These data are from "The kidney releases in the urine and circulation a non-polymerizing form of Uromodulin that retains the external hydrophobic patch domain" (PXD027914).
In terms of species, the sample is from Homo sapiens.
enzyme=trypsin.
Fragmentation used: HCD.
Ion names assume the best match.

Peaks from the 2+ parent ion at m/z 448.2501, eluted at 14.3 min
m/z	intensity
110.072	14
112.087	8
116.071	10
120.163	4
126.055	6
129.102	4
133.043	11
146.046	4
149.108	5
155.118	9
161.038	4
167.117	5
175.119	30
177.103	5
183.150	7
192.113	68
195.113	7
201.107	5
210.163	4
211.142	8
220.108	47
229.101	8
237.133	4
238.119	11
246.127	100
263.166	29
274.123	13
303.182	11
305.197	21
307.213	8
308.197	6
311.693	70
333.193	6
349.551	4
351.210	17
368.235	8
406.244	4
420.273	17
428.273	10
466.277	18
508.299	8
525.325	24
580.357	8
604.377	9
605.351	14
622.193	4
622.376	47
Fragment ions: y1 (175.119); y3 (428.273); y4 (525.325); y4^2 (263.166); y5 (622.376); y5^2 (311.693); y6^2 (368.235); b2 (274.123); y4-17 (508.299); y5-17 (605.351); y5-17^2 (303.182); a1 (133.043); a2 (246.127); internal-PP-28 (167.117); internal-LP-28 (183.150); internal-PP (195.113); internal-LP (211.142); internal-LPP (308.197); R-17 immonium (112.087)
Best candidate: C(cam)LPPPRR
Estimated probability: 0.95
Formula: C38H66N14O9S
Monoisotopic mass: 894.4858 Da
Matched intensity: 56%
Species: Homo sapiens
Precursor neutral mass: 894.486 Da
Residues the ladder does not order: P5-R6